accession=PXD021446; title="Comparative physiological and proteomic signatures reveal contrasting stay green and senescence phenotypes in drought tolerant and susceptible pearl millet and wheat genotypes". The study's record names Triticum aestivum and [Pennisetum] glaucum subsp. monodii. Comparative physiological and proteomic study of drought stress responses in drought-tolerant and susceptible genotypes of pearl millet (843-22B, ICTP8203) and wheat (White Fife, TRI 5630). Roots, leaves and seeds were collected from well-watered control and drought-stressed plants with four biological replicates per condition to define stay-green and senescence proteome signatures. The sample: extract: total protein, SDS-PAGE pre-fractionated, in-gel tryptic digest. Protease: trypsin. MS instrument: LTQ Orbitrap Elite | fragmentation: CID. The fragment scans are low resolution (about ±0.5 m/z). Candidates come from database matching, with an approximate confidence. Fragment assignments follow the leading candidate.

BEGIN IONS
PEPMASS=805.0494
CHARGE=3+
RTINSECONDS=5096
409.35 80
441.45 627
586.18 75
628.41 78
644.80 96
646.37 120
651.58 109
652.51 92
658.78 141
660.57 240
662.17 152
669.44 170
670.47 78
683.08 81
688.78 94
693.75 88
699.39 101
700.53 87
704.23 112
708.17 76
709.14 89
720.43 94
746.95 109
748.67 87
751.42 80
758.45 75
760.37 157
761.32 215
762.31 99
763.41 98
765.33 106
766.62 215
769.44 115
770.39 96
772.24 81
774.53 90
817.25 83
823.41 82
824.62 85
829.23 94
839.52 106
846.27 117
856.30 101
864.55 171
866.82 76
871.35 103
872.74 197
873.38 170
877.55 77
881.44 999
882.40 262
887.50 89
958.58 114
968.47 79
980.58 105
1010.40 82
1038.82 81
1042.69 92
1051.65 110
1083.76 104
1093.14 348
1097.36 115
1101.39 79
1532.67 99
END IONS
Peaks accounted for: 409.35 (b4-NH3), 441.45 (y7++), 658.78 (b13++), 669.44 (b7), 670.47 (b7 isotope), 881.44 (y7), 882.40 (y7 isotope), 887.50 (b9), 958.58 (b10), 1010.40 (y8), 1038.82 (b20++), 1051.65 (y19++), 1097.36 (y9), 1101.39 (y20++), 1532.67 (b15)
Matches:
1. VLVNSGVFAADNESEPGM[Oxidation]ELYR, 85%
Mods: oxidation on M18 | Precursor mass error: -0.2 ppm | Intensity explained: 36% | Bond coverage: 9 of 21 | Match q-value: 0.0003 | Observed mass: 2412.126 Da | Stretches of unproven order: V1-L2, N4-V7, F8-A9, D11-E13, P16-L20, Y21-R22